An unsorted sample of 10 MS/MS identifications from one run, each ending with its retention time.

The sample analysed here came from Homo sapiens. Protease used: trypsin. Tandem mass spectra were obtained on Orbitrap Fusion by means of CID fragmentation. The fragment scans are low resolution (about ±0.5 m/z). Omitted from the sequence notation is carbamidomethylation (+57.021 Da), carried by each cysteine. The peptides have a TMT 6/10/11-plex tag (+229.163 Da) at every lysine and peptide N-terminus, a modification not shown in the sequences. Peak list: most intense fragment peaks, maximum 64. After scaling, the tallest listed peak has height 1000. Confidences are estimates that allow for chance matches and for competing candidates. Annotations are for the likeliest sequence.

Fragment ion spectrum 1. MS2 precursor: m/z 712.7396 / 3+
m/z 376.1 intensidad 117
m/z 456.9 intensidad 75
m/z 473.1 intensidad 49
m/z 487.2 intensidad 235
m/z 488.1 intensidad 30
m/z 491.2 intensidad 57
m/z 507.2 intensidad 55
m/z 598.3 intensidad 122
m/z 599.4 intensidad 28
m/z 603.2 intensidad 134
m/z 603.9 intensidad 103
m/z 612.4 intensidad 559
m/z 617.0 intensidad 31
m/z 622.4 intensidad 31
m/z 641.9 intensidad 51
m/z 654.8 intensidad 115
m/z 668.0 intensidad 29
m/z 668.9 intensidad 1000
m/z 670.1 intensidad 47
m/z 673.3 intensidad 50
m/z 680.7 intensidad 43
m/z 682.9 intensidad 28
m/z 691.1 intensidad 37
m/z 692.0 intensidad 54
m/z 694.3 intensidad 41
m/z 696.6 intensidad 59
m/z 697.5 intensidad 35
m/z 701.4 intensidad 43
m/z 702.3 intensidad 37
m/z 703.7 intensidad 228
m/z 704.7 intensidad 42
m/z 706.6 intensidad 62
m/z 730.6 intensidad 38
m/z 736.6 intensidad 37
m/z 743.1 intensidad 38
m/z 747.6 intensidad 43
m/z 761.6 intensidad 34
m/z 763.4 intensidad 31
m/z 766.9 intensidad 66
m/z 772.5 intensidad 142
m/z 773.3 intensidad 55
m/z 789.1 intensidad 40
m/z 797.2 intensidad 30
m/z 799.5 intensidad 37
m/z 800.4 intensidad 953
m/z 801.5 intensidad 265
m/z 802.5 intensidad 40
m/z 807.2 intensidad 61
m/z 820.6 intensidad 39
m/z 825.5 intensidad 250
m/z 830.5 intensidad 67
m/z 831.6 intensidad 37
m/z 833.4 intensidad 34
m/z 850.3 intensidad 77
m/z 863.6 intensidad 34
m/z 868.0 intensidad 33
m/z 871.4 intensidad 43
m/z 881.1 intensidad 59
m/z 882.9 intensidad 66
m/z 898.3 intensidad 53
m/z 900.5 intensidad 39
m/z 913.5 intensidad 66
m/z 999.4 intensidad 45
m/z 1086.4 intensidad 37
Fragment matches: 376.1 is y(1) +K | 491.2 is y(2) +D | 800.4 is y(5) +PVL | 913.5 is y(6) +I | 825.5 is y(13) 2+ | 882.9 is y(14) 2+ +D | 487.2 is b(3) +AAD | 871.4 is b(7) | 999.4 is b(8) +Q | 612.4 is b(10) 2+ +SH | 668.9 is b(11) 2+ +I | 766.9 is b(13) 2+ +PV | 603.2 is b(10)-H2O 2+ | 488.1 is b(3) iso1 | 801.5 is y(5) iso1
What it could be:
1) AADPSSLQSHIPVLDK | 99%
Eluted at 100.2 min

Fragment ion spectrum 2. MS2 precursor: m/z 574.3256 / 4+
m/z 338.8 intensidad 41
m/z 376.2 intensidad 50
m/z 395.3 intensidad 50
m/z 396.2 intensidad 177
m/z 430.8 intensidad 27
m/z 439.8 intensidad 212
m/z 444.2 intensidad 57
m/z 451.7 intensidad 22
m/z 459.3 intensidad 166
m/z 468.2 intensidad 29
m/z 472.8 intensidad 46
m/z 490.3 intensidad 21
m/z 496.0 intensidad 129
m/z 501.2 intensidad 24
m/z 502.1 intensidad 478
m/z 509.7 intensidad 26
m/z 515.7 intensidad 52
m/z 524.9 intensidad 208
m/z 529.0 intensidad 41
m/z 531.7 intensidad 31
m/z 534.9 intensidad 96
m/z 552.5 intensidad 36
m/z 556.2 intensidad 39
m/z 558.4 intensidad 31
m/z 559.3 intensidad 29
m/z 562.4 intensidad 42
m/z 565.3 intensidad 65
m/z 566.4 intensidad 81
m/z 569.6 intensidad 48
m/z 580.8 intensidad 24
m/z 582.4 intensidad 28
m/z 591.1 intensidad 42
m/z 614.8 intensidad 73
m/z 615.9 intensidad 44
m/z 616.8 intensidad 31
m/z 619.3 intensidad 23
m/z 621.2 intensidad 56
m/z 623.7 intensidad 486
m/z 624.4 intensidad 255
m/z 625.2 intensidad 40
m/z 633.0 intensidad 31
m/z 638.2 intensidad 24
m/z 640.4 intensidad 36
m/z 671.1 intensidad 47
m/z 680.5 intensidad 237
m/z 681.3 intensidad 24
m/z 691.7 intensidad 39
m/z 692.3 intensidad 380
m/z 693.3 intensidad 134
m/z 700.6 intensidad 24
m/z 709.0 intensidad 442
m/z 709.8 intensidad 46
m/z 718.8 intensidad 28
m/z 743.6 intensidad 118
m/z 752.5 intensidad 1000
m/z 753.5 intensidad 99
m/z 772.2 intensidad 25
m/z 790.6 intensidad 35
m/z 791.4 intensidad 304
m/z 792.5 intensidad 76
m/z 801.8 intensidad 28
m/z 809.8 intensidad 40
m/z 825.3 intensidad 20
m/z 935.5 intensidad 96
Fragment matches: 376.2 is y(1) +K | 566.4 is y(7) 2+ | 680.5 is y(9) 2+ +ID | 709.0 is y(10) 2+ +G | 752.5 is y(11) 2+ +S | 502.1 is y(11) 3+ | 621.2 is b(3) +IYD | 692.3 is b(4) +A | 791.4 is b(5) +V | 396.2 is b(5) 2+ | 439.8 is b(6) 2+ +S | 935.5 is b(7) +G | 524.9 is b(8) 2+ +I | 743.6 is y(11)-H2O 2+ | 623.7 is y(8) 2+ or b(10)-H2O 2+ | 693.3 is b(4) iso1 | 792.5 is b(5) iso1
What it could be:
1) IYDAVSGIDTQIIYHK | 99%
Eluted at 130.6 min

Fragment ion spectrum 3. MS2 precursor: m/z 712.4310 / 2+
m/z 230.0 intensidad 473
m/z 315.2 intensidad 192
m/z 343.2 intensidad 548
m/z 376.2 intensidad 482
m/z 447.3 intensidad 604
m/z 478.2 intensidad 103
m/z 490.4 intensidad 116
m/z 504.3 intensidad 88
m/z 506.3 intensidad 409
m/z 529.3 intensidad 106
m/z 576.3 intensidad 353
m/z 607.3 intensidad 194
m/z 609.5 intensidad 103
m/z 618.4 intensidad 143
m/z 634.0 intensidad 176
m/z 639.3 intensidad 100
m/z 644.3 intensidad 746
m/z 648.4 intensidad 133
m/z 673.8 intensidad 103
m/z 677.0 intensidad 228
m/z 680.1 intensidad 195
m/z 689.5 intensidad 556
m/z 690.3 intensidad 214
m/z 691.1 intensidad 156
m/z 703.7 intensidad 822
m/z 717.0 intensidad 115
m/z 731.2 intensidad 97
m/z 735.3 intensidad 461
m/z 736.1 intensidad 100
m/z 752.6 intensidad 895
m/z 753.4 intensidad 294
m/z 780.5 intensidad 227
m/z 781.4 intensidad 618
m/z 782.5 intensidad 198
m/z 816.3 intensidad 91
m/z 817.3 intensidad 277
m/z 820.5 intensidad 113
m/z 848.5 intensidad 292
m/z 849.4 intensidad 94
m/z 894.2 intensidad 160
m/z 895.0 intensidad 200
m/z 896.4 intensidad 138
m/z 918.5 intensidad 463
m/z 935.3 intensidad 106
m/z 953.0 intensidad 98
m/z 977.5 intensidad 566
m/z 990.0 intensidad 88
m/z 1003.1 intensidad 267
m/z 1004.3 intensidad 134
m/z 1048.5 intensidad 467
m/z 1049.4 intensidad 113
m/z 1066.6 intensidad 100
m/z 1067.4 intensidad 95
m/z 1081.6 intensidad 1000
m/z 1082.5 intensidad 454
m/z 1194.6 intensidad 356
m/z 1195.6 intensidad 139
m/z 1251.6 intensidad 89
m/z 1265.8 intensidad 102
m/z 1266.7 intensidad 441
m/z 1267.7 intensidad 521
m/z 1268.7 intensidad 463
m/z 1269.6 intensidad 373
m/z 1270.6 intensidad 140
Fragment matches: 376.2 is y(1) +K | 447.3 is y(2) +A | 576.3 is y(3) +E | 689.5 is y(4) +L | 817.3 is y(5) +Q | 918.5 is y(6) +T | 1081.6 is y(7) +Y | 343.2 is b(1) +L | 506.3 is b(2) +Y | 607.3 is b(3) +T | 735.3 is b(4) +Q | 848.5 is b(5) +L | 977.5 is b(6) +E | 1048.5 is b(7) +A | 315.2 is a(1) | 478.2 is a(2) | 703.7 is precursor-H2O 2+ | 690.3 is y(4) iso1 | 849.4 is b(5) iso1 | 1049.4 is b(7) iso1 | 1082.5 is y(7) iso1
What it could be:
1) LYTQLEAK | 99%
Eluted at 75.2 min

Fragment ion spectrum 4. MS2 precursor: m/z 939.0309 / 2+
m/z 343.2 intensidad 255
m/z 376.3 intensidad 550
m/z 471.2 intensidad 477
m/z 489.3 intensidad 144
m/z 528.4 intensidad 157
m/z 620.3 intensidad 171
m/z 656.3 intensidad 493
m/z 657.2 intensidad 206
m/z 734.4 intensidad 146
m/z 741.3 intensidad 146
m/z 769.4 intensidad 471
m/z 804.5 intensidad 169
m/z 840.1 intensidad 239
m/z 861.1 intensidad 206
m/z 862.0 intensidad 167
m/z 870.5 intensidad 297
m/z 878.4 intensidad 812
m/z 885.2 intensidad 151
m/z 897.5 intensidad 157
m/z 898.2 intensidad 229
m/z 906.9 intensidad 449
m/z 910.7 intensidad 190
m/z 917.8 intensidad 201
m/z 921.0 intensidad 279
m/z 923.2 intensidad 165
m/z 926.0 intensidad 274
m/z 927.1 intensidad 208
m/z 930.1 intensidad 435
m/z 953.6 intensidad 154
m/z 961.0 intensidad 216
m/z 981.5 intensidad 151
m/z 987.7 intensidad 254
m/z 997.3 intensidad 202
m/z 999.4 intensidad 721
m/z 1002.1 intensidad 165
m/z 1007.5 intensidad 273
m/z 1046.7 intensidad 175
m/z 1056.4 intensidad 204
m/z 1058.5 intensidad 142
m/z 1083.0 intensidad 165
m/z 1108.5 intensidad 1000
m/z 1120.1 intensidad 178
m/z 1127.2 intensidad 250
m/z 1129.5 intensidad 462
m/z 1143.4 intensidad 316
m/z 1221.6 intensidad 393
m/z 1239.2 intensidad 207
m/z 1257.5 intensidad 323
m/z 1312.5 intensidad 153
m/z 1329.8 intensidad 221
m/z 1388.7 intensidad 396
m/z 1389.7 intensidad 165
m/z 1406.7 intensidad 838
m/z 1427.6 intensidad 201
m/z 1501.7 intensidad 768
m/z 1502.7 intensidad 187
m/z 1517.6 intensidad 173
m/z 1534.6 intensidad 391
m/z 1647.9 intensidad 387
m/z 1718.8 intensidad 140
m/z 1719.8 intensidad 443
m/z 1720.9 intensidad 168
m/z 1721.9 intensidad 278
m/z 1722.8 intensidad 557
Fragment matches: 376.3 is y(1) +K | 489.3 is y(2) +I | 620.3 is y(3) +M | 734.4 is y(4) +N | 878.4 is y(6) +GS | 1007.5 is y(7) +E | 1108.5 is y(8) +T | 1221.6 is y(9) +I | 1406.7 is y(11) +GQ | 1534.6 is y(12) +Q | 343.2 is b(1) +L | 471.2 is b(2) +Q | 528.4 is b(3) +G | 656.3 is b(4) +Q | 769.4 is b(5) +I | 870.5 is b(6) +T | 999.4 is b(7) +E | 1056.4 is b(8) +G | 1143.4 is b(9) +S | 1257.5 is b(10) +N | 1388.7 is b(11) +M | 1501.7 is b(12) +I | 1517.6 is y(12)-NH3 | 981.5 is b(7)-H2O | 741.3 is a(5) | 930.1 is precursor-H2O 2+ | 657.2 is b(4) iso1 | 1502.7 is b(12) iso1
What it could be:
1) LQGQITEGSNMIK | 99%
Eluted at 84.6 min

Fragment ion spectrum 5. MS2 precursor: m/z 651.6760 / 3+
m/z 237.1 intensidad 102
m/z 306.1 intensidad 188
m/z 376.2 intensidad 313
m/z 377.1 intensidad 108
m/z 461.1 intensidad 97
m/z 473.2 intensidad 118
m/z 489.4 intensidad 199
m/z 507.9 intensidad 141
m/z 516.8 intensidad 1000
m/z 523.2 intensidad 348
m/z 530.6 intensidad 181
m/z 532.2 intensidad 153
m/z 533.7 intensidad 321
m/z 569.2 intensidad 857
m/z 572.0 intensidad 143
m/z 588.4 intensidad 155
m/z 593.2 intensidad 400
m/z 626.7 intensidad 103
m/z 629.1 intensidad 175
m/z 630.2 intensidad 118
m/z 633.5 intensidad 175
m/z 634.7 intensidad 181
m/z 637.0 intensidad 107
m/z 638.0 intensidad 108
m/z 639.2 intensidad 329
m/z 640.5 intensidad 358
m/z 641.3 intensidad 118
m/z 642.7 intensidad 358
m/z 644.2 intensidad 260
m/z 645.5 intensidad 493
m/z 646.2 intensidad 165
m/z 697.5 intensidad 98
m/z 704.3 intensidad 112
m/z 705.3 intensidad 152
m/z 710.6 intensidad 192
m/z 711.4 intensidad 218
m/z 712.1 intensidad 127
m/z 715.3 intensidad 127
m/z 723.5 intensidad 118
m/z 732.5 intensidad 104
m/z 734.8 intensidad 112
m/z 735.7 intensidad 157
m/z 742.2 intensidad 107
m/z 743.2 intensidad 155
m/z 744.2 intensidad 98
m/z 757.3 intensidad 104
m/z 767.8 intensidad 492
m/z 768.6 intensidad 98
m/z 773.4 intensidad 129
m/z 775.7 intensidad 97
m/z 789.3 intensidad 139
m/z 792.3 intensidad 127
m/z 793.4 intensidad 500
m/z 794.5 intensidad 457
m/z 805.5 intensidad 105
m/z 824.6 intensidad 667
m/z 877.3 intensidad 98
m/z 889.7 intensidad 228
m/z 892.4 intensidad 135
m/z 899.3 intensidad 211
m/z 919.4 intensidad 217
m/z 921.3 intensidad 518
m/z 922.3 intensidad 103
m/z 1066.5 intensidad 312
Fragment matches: 306.1 is y(2) +MR | 532.2 is y(4) +IL | 646.2 is y(5) +N | 793.4 is y(6) +F | 921.3 is y(7) +Q | 593.2 is b(3) +ESF | 919.4 is b(6) +PND | 516.8 is b(7) 2+ +L | 711.4 is b(10) 2+ +QFN | 767.8 is b(11) 2+ +I | 824.6 is b(12) 2+ +L | 922.3 is y(7) iso1
What it could be:
1) ESFPNDLQFNILMR | 99%
Eluted at 165.1 min

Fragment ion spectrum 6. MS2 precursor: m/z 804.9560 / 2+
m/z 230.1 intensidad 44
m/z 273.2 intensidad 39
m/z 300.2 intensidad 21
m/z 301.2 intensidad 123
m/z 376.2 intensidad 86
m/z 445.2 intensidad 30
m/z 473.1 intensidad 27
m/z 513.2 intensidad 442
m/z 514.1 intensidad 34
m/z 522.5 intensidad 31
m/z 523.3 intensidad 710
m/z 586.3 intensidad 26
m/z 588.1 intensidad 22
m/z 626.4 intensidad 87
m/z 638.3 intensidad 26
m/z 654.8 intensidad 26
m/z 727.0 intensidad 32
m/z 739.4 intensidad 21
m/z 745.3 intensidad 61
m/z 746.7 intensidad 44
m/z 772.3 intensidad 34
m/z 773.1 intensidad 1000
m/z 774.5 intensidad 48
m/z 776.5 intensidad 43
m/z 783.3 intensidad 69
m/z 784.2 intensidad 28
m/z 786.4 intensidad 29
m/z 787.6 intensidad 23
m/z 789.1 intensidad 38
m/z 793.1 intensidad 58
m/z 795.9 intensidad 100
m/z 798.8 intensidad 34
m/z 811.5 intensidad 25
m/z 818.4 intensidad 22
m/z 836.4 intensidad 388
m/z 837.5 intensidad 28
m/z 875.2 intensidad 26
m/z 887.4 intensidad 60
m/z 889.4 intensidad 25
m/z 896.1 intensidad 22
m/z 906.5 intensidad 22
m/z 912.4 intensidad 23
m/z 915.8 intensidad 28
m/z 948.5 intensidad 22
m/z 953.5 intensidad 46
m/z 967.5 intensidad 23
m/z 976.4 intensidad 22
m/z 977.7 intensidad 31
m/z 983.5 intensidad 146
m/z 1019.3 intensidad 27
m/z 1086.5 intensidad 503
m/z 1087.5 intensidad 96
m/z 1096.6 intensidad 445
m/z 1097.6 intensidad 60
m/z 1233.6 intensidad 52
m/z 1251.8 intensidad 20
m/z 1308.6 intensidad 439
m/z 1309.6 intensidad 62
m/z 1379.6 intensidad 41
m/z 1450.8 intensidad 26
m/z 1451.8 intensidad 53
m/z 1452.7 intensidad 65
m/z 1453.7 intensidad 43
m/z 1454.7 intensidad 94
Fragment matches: 376.2 is y(1) +K | 523.3 is y(2) +F | 638.3 is y(3) +D | 739.4 is y(4) +T | 836.4 is y(5) +P | 983.5 is y(6) +F | 1096.6 is y(7) +L | 1308.6 is y(9) +PD | 654.8 is y(9) 2+ | 301.2 is b(1) +A | 513.2 is b(3) +PD | 626.4 is b(4) +L | 1086.5 is b(8) | 1233.6 is b(9) +F | 818.4 is y(5)-H2O | 953.5 is b(7)-H2O | 273.2 is a(1) | 795.9 is precursor-H2O 2+ | 514.1 is b(3) iso1 | 837.5 is y(5) iso1 | 1087.5 is b(8) iso1 | 1097.6 is y(7) iso1 | 1309.6 is y(9) iso1
What it could be:
1) APDLFPTDFK | 99%
Eluted at 132.8 min

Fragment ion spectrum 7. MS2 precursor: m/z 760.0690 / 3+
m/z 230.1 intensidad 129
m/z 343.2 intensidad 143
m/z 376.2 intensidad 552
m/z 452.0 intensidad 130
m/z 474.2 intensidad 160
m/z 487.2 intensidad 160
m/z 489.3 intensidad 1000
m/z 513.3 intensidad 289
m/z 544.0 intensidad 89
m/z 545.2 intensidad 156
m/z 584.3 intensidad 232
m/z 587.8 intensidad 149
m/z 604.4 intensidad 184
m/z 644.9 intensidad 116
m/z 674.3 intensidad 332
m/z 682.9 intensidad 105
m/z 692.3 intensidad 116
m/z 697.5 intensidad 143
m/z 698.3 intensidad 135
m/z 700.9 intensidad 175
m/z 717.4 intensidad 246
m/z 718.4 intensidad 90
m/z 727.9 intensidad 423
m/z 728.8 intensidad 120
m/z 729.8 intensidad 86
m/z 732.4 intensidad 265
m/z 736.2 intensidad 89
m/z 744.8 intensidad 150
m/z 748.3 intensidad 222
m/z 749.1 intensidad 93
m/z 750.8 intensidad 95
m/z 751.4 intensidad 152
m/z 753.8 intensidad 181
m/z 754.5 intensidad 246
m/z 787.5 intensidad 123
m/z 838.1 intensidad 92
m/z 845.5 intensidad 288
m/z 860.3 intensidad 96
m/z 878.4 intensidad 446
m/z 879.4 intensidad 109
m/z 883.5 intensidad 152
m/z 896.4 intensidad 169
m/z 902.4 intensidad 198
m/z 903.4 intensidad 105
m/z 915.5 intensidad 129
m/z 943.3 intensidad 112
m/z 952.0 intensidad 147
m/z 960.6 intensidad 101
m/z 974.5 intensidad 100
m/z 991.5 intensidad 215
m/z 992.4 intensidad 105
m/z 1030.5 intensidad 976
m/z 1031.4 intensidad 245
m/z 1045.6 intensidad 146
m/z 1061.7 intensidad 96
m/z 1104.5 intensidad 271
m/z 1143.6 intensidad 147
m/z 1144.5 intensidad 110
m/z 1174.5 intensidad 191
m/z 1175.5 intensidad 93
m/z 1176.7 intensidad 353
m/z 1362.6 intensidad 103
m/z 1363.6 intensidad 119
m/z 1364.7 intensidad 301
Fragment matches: 376.2 is y(1) +K | 513.3 is y(2) +H | 584.3 is y(3) +A | 698.3 is y(4) +N | 845.5 is y(5) +F | 902.4 is y(6) +G | 1030.5 is y(7) +Q | 1174.5 is y(9) +SG | 700.9 is y(11) 2+ +LL | 896.4 is y(14) 2+ +FED | 487.2 is b(3) +AAD | 878.4 is b(6) +FED | 991.5 is b(7) +L | 1104.5 is b(8) +L | 717.4 is b(12) 2+ | 883.5 is b(15) 2+ +FNA | 952.0 is b(16) 2+ +H | 860.3 is b(6)-H2O | 879.4 is b(6) iso1 | 903.4 is y(6) iso1 | 992.4 is b(7) iso1 | 1031.4 is y(7) iso1 | 1175.5 is y(9) iso1
What it could be:
1) AADFEDLLSGQGFNAHK | 99%
Eluted at 130.0 min

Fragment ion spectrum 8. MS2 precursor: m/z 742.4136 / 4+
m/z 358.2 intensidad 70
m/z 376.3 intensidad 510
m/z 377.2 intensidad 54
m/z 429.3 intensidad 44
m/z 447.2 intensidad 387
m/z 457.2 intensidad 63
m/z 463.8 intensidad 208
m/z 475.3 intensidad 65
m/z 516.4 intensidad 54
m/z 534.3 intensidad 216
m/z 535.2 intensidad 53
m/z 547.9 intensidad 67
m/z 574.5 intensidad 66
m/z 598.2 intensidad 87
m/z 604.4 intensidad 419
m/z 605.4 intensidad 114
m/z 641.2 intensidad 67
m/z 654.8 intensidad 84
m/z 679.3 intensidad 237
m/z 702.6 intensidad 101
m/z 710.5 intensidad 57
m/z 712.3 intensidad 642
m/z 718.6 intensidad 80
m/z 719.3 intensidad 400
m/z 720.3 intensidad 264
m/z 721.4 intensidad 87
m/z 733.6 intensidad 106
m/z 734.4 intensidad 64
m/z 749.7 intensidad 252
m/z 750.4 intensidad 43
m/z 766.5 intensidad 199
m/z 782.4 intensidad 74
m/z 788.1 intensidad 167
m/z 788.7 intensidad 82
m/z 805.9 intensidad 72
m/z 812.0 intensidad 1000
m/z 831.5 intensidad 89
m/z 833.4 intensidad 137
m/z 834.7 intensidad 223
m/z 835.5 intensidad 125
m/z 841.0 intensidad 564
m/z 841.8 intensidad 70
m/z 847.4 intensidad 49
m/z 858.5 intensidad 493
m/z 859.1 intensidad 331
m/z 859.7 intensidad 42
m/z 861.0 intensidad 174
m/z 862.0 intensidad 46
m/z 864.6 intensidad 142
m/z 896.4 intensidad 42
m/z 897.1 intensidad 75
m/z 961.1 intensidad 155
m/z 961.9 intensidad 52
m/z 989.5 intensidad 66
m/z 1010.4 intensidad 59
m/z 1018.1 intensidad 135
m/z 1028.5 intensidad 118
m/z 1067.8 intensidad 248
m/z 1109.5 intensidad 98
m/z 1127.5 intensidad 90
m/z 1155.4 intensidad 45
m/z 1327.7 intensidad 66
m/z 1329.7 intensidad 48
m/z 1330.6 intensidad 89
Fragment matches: 376.3 is y(1) +K | 447.2 is y(2) +A | 534.3 is y(3) +S | 605.4 is y(4) +A | 720.3 is y(5) +D | 833.4 is y(6) +L | 463.8 is b(7) 2+ | 547.9 is b(9) 2+ +PA | 604.4 is b(10) 2+ +I | 654.8 is b(11) 2+ +T | 719.3 is b(12) 2+ +Q | 861.0 is b(15) 2+ +GQV | 896.4 is b(16) 2+ +A | 961.1 is b(17) 2+ +E | 1018.1 is b(19) 2+ +GG | 1067.8 is b(20) 2+ +V | 358.2 is y(1)-H2O | 429.3 is y(2)-H2O | 1028.5 is y(9)-H2O | 1327.7 is y(12)-H2O | 377.2 is y(1) iso1 | 535.2 is y(3) iso1 | 721.4 is y(5) iso1
What it could be:
1) SPRPTSAPAITQGQVAEGGVLDASAK | 99%
Eluted at 77.8 min

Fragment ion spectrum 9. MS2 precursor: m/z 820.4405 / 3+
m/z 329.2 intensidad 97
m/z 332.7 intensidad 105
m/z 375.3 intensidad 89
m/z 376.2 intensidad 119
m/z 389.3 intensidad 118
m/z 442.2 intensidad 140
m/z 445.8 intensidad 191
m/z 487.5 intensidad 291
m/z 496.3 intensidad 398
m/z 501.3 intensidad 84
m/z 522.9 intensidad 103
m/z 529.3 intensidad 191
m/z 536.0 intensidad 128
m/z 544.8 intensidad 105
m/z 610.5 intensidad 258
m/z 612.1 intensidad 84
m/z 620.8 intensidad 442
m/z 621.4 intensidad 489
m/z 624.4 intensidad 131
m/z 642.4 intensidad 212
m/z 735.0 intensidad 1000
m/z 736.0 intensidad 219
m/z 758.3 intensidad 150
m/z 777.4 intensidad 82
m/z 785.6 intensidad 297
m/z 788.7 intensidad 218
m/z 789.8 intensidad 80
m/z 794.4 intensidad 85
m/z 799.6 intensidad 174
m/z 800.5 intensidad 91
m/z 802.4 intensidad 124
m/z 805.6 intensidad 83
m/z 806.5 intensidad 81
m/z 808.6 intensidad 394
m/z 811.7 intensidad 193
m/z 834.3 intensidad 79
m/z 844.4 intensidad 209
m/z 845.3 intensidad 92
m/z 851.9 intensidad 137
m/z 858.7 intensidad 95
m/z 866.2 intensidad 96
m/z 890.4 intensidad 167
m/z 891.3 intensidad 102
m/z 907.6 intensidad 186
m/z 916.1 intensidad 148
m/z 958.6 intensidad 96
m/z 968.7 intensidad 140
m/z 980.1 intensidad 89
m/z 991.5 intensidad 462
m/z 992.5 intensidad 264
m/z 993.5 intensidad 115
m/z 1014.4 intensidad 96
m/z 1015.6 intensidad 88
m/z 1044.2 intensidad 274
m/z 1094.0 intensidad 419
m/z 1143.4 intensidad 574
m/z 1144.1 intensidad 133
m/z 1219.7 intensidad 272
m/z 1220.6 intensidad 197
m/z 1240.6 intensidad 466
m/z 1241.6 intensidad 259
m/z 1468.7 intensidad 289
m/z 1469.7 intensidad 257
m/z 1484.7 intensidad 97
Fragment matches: 501.3 is y(4) | 844.4 is y(7) +SQQ | 1014.4 is y(9) +GL | 1240.6 is y(11) +PE | 620.8 is y(11) 2+ | 1468.7 is y(13) +PM | 735.0 is y(13) 2+ | 785.6 is y(14) 2+ +T | 332.7 is b(4) 2+ | 777.4 is b(5) +I | 389.3 is b(5) 2+ | 890.4 is b(6) +L | 445.8 is b(6) 2+ | 991.5 is b(7) +T | 496.3 is b(7) 2+ | 544.8 is b(8) 2+ +P | 1219.7 is b(9) +M | 610.5 is b(9) 2+ | 808.6 is b(13) 2+ | 851.9 is b(14) 2+ +S | 916.1 is b(15) 2+ +Q | 980.1 is b(16) 2+ +Q | 1044.2 is b(17) 2+ +Q | 1094.0 is b(18) 2+ +V | 1143.4 is b(19) 2+ +V | 1484.7 is b(12)-H2O | 799.6 is b(13)-H2O 2+ | 845.3 is y(7) iso1 | 891.3 is b(6) iso1 | 992.5 is b(7) iso1 | 1220.6 is b(9) iso1 | 1241.6 is y(11) iso1 | 1469.7 is y(13) iso1
What it could be:
1) HPEAILTPMPEGLSQQQVVR | 90%
Eluted at 92.7 min

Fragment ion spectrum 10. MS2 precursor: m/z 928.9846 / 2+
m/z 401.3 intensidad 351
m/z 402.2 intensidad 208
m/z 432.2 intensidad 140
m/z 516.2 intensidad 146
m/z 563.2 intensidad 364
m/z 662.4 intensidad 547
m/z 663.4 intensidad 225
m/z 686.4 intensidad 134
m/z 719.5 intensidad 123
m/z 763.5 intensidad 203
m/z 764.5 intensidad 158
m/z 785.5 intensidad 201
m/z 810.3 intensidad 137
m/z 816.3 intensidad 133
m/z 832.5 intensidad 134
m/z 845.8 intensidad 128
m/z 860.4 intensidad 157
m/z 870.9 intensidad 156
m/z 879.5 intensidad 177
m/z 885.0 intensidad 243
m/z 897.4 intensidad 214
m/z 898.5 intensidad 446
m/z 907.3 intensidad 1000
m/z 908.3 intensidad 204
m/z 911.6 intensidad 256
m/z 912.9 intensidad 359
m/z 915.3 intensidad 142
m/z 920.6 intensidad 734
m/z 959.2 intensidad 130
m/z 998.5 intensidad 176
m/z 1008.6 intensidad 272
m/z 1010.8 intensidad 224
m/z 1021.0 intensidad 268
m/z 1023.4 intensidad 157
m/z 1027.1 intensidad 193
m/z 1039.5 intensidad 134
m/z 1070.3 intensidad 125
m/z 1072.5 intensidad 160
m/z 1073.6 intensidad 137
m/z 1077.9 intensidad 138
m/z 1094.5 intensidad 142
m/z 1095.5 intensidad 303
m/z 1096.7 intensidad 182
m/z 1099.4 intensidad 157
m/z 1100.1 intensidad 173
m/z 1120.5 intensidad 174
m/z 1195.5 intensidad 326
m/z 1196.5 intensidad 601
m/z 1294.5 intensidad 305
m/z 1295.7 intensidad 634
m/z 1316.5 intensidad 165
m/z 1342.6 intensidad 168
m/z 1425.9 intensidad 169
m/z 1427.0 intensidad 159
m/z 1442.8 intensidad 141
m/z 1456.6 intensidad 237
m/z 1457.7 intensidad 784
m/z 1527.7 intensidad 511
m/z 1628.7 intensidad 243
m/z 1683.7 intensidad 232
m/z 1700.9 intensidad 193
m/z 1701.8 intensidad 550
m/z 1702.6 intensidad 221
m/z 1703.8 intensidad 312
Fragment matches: 401.3 is y(3) +LLR | 516.2 is y(4) +D | 860.4 is y(7) +TNE | 1094.5 is y(9) +SF | 1195.5 is y(10) +T | 1294.5 is y(11) +V | 1425.9 is y(12) +M | 432.2 is b(2) +TT | 563.2 is b(3) +M | 662.4 is b(4) +V | 763.5 is b(5) +T | 1456.6 is b(11) | 832.5 is b(6)-H2O | 663.4 is b(4) iso1 | 1427.0 is y(12) iso1
What it could be:
1) TTMVTSFTNEDLLR | 99%
Eluted at 122.3 min